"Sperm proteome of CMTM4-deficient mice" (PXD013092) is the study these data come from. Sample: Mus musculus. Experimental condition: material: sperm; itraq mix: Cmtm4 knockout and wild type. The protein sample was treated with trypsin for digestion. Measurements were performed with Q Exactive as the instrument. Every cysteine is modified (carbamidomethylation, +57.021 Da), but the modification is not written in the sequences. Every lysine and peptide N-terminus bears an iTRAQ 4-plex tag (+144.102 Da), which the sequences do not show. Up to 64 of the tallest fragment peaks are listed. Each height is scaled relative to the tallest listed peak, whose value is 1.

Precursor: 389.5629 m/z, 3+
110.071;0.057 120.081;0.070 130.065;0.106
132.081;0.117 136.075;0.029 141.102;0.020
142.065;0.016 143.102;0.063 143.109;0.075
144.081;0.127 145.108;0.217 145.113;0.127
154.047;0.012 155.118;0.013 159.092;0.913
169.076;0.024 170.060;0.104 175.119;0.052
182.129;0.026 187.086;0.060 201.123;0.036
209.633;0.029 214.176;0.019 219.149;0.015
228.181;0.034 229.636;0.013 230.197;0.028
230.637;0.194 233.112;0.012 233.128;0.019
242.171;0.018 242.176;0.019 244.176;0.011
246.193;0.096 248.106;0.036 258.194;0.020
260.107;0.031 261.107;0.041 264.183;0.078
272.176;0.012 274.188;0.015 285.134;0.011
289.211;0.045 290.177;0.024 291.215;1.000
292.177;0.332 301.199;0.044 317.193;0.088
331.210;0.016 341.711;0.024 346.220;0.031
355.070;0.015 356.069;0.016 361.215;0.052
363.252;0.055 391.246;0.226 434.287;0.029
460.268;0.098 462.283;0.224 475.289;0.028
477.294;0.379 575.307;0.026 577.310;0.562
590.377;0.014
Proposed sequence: FVADLWK [0.95]
Calculated mass: 1165.6739 Da; Precursor error: -6.0 ppm; Share of listed intensity explained: 69%; Backbone bonds with an ion: 6 of 6; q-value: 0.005; From protein: Myosin-11 (Myh11, O08638); Location: 614-620; Protein's organism: Mus musculus; Residues the ladder does not order: none
Ions assigned:
* 291.22 = y1
* 477.29 = y2
* 590.38 = y3
* 292.18 = b1
* 391.25 = b2
* 462.28 = b3
* 577.31 = b4
* 274.19 = y1-17
* 460.27 = y2-17
* 230.64 = y2-17^2
* 264.18 = a1
* 363.25 = a2
* 434.29 = a3
* 120.08 = imm. F
* 159.09 = imm. W
* 145.11 = intact tag